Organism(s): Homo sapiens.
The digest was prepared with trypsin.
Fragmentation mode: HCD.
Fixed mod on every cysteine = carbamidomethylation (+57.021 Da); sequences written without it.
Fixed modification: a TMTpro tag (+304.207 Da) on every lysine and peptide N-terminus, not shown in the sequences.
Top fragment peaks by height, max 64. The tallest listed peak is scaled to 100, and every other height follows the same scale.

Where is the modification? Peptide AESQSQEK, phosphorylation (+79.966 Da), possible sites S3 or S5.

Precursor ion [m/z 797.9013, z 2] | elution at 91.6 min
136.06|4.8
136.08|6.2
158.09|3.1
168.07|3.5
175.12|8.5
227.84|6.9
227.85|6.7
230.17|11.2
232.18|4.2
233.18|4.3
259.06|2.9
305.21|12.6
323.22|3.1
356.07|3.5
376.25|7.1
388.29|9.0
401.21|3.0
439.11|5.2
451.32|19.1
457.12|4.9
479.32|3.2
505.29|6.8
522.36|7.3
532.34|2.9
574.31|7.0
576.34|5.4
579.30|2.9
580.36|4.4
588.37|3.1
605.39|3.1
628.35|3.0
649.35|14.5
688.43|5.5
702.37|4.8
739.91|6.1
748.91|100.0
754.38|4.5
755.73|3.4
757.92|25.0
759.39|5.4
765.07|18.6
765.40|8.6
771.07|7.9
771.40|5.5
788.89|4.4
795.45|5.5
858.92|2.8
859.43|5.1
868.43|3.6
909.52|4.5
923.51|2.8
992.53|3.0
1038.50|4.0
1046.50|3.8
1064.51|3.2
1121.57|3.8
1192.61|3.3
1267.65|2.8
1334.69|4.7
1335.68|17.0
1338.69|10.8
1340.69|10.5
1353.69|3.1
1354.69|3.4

The modified residue is S3: AES[Phospho]QSQEK. On the basis of y4 at 795.45 and y5 at 923.51, the site that fits is S3, not S5.

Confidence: 99%
Peak labels:
mz,ion
305.21,whole tag
376.25,b1
451.32,y1
505.29,b2
574.31,b3-H3PO4
580.36,y2
702.37,b4-H3PO4
748.91,parent-H3PO4++
788.89,parent-H2O++
795.45,y4
923.51,y5
992.53,y6-H3PO4
1046.50,b7-H3PO4
1121.57,y7-H3PO4